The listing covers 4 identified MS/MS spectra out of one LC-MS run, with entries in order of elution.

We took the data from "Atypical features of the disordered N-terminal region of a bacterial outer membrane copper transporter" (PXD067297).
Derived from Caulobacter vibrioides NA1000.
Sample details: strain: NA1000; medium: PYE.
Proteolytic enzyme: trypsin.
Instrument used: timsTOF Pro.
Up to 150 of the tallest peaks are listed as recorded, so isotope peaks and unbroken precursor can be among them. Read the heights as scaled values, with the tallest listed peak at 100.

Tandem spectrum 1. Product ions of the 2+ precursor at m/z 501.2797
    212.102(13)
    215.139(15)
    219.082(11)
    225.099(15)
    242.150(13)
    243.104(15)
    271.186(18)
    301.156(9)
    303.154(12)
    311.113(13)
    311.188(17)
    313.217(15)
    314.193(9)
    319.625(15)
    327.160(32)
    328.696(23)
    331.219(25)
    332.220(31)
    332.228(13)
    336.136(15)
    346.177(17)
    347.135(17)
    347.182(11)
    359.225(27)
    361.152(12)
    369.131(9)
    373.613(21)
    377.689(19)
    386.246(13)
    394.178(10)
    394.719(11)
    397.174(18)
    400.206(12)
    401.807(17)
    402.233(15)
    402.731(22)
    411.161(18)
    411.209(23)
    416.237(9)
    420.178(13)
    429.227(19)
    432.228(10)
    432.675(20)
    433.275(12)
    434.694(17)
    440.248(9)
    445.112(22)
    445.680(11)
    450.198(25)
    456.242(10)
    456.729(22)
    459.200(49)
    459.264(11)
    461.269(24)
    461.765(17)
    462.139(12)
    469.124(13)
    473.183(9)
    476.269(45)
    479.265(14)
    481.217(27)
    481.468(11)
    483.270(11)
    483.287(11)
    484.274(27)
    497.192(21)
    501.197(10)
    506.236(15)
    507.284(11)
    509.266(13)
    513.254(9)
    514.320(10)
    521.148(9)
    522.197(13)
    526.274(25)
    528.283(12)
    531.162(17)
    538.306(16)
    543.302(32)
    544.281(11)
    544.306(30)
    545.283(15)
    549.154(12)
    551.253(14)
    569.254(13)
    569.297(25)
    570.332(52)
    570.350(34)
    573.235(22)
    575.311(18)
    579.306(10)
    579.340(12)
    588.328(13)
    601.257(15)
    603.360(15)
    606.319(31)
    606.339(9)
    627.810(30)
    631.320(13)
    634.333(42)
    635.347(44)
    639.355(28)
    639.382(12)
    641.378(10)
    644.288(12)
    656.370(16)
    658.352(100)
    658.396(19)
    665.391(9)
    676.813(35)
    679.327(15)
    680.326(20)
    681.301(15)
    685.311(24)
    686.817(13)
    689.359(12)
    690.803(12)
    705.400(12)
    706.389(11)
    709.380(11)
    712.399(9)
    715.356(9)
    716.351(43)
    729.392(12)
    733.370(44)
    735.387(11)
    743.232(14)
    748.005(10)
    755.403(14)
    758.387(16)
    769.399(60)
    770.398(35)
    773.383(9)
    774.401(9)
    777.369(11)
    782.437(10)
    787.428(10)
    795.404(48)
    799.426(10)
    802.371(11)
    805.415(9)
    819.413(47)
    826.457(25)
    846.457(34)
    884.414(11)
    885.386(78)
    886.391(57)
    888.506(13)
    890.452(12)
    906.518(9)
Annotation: 331.219 -> y2 +RR | 543.302 -> y4 +PD | 656.370 -> y5 +L | 328.696 -> y5^2 | 787.428 -> y6 +M | 215.139 -> b2 +TL | 346.177 -> b3 +M | 459.264 -> b4 +L | 314.193 -> y2-17 | 429.227 -> y3-17 | 526.274 -> y4-17 | 639.355 -> y5-17 | 769.399 -> y6-18 | 538.306 -> b5-18 | 770.398 -> y6-18 M+1
Leading candidate: TLMLPDRR [0.90]
Mods: none
Calculated mass: 1000.5488 Da
Source protein: Pyridoxamine 5'-phosphate oxidase family protein (CCNA_02660, A0A0H3CAB9)
Order not shown by the fragments: T1-L2, P5-D6

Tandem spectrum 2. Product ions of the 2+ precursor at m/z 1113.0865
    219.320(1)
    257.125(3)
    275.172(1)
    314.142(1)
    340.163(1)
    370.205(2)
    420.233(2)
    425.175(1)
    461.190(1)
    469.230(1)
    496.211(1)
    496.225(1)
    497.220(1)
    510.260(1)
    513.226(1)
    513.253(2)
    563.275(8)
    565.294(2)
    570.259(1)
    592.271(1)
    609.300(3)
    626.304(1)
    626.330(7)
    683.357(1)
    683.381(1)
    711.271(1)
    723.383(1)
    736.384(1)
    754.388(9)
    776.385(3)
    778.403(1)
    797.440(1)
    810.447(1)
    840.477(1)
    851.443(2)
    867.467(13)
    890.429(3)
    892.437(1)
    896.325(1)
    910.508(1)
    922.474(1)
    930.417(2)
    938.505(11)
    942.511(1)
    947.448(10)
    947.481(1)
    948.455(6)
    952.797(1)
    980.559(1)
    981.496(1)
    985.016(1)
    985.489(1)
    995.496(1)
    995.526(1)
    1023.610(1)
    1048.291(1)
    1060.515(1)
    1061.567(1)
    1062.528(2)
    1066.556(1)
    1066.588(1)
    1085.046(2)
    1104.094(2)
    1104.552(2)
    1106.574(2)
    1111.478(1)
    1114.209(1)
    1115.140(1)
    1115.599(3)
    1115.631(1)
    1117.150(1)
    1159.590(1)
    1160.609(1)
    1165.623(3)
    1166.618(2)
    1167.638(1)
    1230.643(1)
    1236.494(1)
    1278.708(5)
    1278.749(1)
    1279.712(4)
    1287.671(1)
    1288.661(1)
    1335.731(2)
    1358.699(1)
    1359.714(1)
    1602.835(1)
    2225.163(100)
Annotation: 275.172 -> y3 +AGK | 563.275 -> y7 | 776.385 -> y9 +NV | 890.429 -> y10 +N | 947.448 -> y11 +G | 1060.515 -> y12 +I | 1159.590 -> y13 +V | 1230.643 -> y14 +A | 1287.671 -> y15 +G | 1358.699 -> y16 +A | 736.384 -> y17^2 +I | 985.016 -> y24^2 | 257.125 -> b3 +NAA | 314.142 -> b4 +G | 626.330 -> b8 | 683.357 -> b9 +G | 754.388 -> b10 +A | 867.467 -> b11 +I | 938.505 -> b12 +A | 995.526 -> b13 +G | 1066.556 -> b14 +A | 1165.623 -> b15 +V | 1278.708 -> b16 +I | 1335.731 -> b17 +G | 930.417 -> y11-17 | 425.175 -> b6-17 | 496.211 -> b7-17 | 609.300 -> b8-17 | 910.508 -> a12 | 1104.094 -> precursor-18^2 | 1104.552 -> precursor-17^2 | 2225.163 -> precursor | 948.455 -> y11 M+1 | 1166.618 -> b15 M+1 | 1279.712 -> b16 M+1 | 1359.714 -> y16 M+1
Leading candidate: NAAGGAALGAIAGAVIGNNVGSGSAGK [0.90]
Mods: none
Calculated mass: 2224.1560 Da
Source protein: Outer membrane protein (CCNA_03669, A0A0H3CC64)
Order not shown by the fragments: N1-A3, G5-L8, N19-V20, G21-S24, A25-K27

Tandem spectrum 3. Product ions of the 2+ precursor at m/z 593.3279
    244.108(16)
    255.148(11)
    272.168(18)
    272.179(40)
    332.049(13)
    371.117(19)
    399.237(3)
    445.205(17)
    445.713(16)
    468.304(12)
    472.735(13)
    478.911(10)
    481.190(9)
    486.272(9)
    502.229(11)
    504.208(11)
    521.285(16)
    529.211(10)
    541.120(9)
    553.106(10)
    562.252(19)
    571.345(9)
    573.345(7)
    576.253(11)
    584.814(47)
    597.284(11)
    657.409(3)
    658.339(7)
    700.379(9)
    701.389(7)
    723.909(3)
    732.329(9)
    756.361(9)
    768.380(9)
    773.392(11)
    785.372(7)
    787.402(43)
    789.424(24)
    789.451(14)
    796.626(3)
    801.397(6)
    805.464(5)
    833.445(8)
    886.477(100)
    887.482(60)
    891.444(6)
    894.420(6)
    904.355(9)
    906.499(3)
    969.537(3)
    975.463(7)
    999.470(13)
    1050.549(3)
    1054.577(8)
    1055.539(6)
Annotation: 272.168 -> y2 +PR | 571.345 -> y4 +WL | 700.379 -> y5 +E | 787.402 -> y6 +S | 886.477 -> y7 +V | 399.237 -> b3 +WIV | 486.272 -> b4 +S | 801.397 -> b6 +EW | 255.148 -> y2-17 | 272.179 -> a2 | 584.814 -> precursor-17^2 | 502.229 -> int(VSEW) | 887.482 -> y7 M+1
Leading candidate: WIVSEWLPR [0.99]
Mods: none
Calculated mass: 1184.6342 Da
Source protein: O-succinylhomoserine sulfhydrylase (metZ, A0A0H3C9I9)
Order not shown by the fragments: W1-I2, P8-R9

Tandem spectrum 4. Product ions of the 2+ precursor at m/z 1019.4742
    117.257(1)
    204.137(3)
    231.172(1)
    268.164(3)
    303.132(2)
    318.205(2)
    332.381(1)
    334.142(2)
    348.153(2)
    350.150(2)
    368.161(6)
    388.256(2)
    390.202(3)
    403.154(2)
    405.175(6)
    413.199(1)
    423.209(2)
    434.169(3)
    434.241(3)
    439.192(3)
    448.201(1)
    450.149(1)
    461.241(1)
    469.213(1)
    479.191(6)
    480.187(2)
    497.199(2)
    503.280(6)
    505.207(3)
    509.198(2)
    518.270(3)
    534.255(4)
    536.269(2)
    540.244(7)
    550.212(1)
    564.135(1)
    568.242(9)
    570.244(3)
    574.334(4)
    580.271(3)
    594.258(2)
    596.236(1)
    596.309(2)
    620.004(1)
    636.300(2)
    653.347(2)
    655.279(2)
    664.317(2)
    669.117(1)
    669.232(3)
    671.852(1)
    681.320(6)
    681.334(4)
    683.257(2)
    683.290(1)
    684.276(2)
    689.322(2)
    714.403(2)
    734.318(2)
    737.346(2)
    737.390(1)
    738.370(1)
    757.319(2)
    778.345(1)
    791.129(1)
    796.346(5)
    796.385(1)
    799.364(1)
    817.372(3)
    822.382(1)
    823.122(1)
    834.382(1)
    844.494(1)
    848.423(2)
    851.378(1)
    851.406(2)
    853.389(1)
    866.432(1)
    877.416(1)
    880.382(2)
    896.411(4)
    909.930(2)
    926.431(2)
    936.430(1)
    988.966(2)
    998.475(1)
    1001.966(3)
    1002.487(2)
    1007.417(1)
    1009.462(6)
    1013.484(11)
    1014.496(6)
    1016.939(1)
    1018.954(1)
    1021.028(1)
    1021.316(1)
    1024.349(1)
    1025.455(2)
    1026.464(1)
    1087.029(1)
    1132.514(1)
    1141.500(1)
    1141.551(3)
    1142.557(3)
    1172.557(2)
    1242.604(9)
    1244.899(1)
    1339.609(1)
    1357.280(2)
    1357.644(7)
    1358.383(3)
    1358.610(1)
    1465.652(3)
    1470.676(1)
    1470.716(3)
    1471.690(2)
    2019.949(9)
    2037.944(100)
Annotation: 204.137 -> y2 +GK | 388.256 -> y4 +AL | 503.280 -> y5 +D | 737.390 -> y7 +YA | 866.432 -> y8 +E | 1013.484 -> y9 +F | 1141.551 -> y11 +GA | 1242.604 -> y12 +T | 1357.644 -> y13 +D | 1470.716 -> y14 +L | 368.161 -> b3 +YGF | 497.199 -> b4 +E | 568.242 -> b5 +A | 681.320 -> b6 +L | 796.346 -> b7 +D | 1025.455 -> b10 +TGA | 848.423 -> y8-18 | 534.255 -> y10-17^2 | 1339.609 -> y13-18 | 350.150 -> b3-18 | 479.191 -> b4-18 | 778.345 -> b7-18 | 540.244 -> a5 | 2037.944 -> precursor | 334.142 -> int(GFE) | 348.153 -> int(FEA) | 405.175 -> int(GFEA) | 461.241 -> int(FEAL) | 1014.496 -> y9 M+1 | 1026.464 -> b10 M+1 | 1142.557 -> y11 M+1
Leading candidate: YGFEALDTGAFEYADALGK [0.99]
Mods: none
Calculated mass: 2036.9367 Da
Source protein: Histidine--tRNA ligase (hisS, Q9A2P3)
Order not shown by the fragments: Y1-F3, G9-A10, Y13-A14, A16-L17, G18-K19